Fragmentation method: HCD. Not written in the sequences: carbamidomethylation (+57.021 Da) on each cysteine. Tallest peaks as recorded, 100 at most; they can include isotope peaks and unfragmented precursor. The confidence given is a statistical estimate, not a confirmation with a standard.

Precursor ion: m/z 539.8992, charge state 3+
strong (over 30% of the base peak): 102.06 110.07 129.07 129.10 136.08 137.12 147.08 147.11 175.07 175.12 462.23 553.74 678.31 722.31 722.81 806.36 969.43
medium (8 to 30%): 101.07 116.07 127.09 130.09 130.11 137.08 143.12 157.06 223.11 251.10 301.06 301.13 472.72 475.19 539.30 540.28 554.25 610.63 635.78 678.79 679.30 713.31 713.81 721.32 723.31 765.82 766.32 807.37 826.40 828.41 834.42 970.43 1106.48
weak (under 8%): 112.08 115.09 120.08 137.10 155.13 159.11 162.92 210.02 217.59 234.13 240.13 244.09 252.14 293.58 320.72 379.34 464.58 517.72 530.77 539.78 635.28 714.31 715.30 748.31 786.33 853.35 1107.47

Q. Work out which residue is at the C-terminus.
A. Arginine, i.e. R.

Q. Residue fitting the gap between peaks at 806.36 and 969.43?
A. Delta = 163.07; match: tyrosine (Y) (residue mass 163.06).

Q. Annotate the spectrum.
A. 175.12 is y1 +R | 462.23 is y4 +GTE | 678.31 is y6 +SE | 806.36 is y7 +Q | 969.43 is y8 +Y | 1106.48 is y9 +H | 553.74 is y9++ | 635.28 is y10++ +Y | 678.79 is y11++ +S | 722.31 is y12++ +S | 765.82 is y13++ +S | 175.07 is b2 +SS | 223.11 is y4-NH3++ | 713.31 is y12-H2O++ | 157.06 is b2-H2O | 244.09 is b3-H2O | 147.08 is a2 | 251.10 is int. SY | 301.13 is int. YH | 475.19 is int. SSYH | 101.07 is immonium Q | 102.06 is immonium E | 110.07 is immonium H | 136.08 is immonium Y | 137.08 is immonium Y 13C | 554.25 is y9++ 13C | 635.78 is y10++ 13C | 713.81 is y12-H2O++ 13C | 714.31 is y12-H2O++ 13C2 | 722.81 is y12++ 13C | 766.32 is y13++ 13C | 807.37 is y7 13C | 970.43 is y8 13C

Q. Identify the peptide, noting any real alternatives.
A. {"SSSSYHYQSEGTER": "99%"}

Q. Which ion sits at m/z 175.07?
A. The ion b2 gives the peak at m/z 175.07; it corresponds to the first 2 residues (SS), charge 1+.

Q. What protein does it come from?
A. Filaggrin (FLG, P20930), residues 3952 to 3965.

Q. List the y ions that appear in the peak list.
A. y1, y4, y6, y7, y8, y9, y10, y11, y12 and y13.